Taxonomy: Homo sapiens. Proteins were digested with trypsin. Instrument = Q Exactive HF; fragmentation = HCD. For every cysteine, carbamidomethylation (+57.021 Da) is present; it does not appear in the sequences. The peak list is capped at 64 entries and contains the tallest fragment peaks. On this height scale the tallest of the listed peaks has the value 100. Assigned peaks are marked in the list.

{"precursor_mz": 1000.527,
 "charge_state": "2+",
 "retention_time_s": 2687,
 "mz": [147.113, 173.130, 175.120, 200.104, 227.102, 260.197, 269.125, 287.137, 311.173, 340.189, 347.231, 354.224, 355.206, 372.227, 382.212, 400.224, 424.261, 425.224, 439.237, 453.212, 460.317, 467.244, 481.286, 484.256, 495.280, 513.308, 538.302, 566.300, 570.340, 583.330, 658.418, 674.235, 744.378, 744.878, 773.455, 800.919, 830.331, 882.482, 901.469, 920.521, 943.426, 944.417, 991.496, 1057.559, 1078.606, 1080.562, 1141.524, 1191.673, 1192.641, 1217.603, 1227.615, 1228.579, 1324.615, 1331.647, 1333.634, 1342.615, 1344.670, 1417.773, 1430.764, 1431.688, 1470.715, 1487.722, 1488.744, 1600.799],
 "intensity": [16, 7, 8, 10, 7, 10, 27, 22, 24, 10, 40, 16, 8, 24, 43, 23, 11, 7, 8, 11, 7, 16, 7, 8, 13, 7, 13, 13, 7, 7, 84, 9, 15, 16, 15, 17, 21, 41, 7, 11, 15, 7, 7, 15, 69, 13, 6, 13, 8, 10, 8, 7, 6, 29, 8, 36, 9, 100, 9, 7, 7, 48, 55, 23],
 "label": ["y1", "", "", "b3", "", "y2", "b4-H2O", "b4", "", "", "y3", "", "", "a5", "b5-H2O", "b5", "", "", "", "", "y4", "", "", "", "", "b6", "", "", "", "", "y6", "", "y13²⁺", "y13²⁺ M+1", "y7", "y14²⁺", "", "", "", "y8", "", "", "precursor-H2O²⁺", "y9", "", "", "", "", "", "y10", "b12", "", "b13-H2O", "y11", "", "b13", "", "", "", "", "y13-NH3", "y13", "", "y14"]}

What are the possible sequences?
AGASIIGVNCHFDPTISLK
Assignment confidence: near certain
Could also be: none found
Likely interfering peptide: GIVNGAAPELPVPTGGPAVGAR [z=2] - y1 175.120, y6 570.340, y10 882.482, y12 1078.606, b16 1430.764